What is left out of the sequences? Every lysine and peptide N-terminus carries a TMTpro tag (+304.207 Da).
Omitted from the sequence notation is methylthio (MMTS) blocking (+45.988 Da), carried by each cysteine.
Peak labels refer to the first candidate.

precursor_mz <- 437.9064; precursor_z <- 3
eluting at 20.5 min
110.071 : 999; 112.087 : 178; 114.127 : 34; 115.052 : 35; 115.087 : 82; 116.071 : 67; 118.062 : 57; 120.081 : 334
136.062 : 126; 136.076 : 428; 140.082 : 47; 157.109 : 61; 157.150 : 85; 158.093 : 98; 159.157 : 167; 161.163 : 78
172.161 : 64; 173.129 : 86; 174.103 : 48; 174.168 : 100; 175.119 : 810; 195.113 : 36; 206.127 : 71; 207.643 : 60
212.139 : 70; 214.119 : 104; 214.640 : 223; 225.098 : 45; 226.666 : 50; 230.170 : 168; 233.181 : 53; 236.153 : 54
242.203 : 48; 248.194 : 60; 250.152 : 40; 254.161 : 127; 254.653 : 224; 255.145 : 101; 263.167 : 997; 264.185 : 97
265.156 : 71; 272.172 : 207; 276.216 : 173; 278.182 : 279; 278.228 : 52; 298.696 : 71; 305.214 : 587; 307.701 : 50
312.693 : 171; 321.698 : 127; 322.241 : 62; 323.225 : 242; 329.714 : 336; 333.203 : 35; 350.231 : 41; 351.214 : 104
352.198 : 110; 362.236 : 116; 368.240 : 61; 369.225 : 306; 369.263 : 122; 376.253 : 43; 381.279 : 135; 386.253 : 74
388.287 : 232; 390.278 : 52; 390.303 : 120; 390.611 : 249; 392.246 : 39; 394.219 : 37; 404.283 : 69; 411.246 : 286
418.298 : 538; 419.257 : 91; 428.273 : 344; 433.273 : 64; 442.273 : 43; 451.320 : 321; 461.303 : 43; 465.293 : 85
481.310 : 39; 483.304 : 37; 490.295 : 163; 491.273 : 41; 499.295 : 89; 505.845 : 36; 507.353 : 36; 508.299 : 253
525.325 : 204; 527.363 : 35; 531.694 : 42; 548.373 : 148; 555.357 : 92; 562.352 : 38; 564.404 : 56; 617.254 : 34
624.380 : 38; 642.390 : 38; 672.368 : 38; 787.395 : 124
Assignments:
175.119 y1
428.273 y3
214.640 y3^2+
525.325 y4
263.167 y4^2+
362.236 b1
672.368 b3
787.395 b4
157.109 y1-H2O
158.093 y1-NH3
411.246 y3-NH3
206.127 y3-NH3^2+
508.299 y4-NH3
254.653 y4-NH3^2+
481.310 a2
351.214 internal PPR
112.087 immonium R-NH3
120.081 immonium F
136.076 immonium Y
305.214 cleaved tag
Ranked matches:
1. GFYDPPRR: 0.90
Elemental formula: C54[13C]7H91N15[15N]2O15; Calculated mass: 1310.7056 Da; Precursor error: -6.3 ppm; Protein's organism: Homo sapiens; Neutral mass: 1310.697 Da

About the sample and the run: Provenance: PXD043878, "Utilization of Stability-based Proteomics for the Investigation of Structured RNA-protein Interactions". This one is from Homo sapiens. Proteins were subjected to digestion with trypsin. These are HCD spectra acquired on Orbitrap Exploris 480.